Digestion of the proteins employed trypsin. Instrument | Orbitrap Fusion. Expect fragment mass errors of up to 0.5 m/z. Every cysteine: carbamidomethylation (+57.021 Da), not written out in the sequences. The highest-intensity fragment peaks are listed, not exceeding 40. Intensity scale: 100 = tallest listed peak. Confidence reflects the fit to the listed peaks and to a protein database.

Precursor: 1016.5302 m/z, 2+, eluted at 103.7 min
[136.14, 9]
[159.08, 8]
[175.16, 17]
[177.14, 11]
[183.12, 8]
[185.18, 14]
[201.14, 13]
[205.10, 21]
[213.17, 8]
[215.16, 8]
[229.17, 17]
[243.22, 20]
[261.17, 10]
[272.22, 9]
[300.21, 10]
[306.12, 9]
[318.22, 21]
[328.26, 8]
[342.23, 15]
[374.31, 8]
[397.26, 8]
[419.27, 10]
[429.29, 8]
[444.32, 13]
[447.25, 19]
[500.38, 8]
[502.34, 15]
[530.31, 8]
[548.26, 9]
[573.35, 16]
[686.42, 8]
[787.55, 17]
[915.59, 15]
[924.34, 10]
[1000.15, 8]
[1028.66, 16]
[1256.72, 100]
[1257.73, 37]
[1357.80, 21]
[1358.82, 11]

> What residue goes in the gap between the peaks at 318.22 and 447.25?
The spacing comes out at 129.03. That corresponds to glutamate (E), residue mass 129.04.

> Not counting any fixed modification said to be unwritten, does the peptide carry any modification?
Nope.

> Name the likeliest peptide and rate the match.
GFLEVETPMLQTLAGGAAAR (firm)

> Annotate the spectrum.
y13 = 1256.72, y13 13C = 1257.73, b3 = 318.22, b2 = 205.10, y14 = 1357.80, b4 = 447.25, y2-NH3 = 229.17, y9 = 787.55, y1 = 175.16, y11 = 1028.66, y7 = 573.35, y10 = 915.59, y6 = 502.34, a2 = 177.14, y14 13C = 1358.82, b3-H2O or y3-NH3 = 300.21, a4 = 419.27, y8 = 686.42, b4-H2O = 429.29

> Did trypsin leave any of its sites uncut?
No missed sites.